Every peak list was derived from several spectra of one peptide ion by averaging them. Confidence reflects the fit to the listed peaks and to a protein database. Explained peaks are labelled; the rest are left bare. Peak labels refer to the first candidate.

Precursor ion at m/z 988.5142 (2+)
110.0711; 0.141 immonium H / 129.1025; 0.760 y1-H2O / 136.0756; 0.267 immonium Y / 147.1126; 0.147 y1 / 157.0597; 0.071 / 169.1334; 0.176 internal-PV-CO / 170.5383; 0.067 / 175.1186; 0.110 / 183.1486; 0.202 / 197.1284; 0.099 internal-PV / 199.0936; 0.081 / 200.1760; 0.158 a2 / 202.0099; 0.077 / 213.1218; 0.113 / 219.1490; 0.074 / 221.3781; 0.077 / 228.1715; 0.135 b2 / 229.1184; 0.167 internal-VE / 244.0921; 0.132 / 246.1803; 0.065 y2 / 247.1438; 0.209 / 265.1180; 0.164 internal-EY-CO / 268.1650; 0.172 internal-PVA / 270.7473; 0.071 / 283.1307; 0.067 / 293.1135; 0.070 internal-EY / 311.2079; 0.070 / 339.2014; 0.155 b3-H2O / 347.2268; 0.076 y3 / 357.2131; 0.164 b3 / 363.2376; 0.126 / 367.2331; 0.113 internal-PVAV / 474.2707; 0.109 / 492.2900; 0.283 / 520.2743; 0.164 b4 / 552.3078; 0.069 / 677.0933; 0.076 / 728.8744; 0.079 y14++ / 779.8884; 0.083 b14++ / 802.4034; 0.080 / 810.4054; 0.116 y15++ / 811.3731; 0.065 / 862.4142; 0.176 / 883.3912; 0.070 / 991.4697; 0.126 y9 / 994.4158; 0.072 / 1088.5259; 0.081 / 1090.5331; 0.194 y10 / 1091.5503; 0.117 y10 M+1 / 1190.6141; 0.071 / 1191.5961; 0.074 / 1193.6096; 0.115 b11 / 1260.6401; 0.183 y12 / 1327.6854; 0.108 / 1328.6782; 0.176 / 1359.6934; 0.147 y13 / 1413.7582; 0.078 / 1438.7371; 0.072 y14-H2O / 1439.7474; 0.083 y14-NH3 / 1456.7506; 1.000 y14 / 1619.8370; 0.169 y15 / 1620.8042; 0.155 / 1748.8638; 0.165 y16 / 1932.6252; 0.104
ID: KVEYPVAVVEGHNNATVK with a sodium ion in place of a proton (+21.982 Da); the site is not settled
Reliability: secure, 99%
Competing matches: none in contention
Organism: Escherichia coli

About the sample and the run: The sample originates from Escherichia coli. Precursor fragmentation: HCD.